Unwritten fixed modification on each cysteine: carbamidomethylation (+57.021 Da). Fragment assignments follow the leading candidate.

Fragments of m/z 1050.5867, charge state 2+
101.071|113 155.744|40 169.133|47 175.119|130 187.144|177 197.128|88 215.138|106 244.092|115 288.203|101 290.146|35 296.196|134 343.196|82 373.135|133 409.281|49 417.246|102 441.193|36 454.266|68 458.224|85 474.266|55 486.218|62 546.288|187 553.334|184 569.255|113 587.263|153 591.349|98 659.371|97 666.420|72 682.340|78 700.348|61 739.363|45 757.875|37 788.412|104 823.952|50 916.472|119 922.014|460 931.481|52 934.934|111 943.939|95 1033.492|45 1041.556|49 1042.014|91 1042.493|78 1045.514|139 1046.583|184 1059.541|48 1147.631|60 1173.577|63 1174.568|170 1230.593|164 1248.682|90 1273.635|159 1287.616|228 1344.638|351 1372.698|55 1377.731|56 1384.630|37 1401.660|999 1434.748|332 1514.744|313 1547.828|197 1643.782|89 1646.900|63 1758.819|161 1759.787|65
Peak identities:
| m/z | ion |
|---|---|
| 591.349 | y(5)+ |
| 1046.583 | y(9)+ |
| 1147.631 | y(10)+ |
| 1248.682 | y(11)+ |
| 1377.731 | y(12)+ |
| 1434.748 | y(13)+ |
| 1547.828 | y(14)+ |
| 1646.900 | y(15)+ |
| 823.952 | y(15)++ |
| 922.014 | y(17)++ |
| 454.266 | b(5)+ |
| 553.334 | b(6)+ |
| 666.420 | b(7)+ |
| 296.196 | int(PVV) |
| 409.281 | int(IPVV) |
Suggested sequence: SGIPVVIGETTPETKPVFTK 90%
Modifications: none
Molecular formula: C96H158N22O30
Theoretical neutral mass: 2099.1514 Da
Precursor error: +3.5 ppm
Explained intensity: 26%
Cleavages seen: 9 of 19
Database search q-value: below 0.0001
Precursor neutral mass: 2099.159 Da
Order not shown by the fragments: S1-I3, P4-V5, P12-K15, P16-K20
Likely also present: TIQDELGGGGQEQEIEELR (2+, m/z 1051.00): y(1)+ 175.119, b(2)+ 215.138, y(2)+ 288.203, b(3)+ 343.196, y(3)+ 417.246, b(4)+ 458.224, y(4)+ 546.288, b(5)+ 587.263, y(5)+ 659.371, b(6)+ 700.348, y(6)+ 788.412, y(7)+ 916.472, y(8)+ 1045.514, y(9)+ 1173.577, y(10)+ 1230.593, y(11)+ 1287.616, y(12)+ 1344.638, y(13)+ 1401.660, y(14)+ 1514.744, y(15)+ 1643.782, y(16)+ 1758.819

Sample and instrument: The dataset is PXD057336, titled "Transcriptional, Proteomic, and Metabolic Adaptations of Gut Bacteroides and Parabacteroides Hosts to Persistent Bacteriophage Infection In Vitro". Proteins were cut into peptides with trypsin. Fragmentation by HCD; spectra measured on Orbitrap Exploris 480.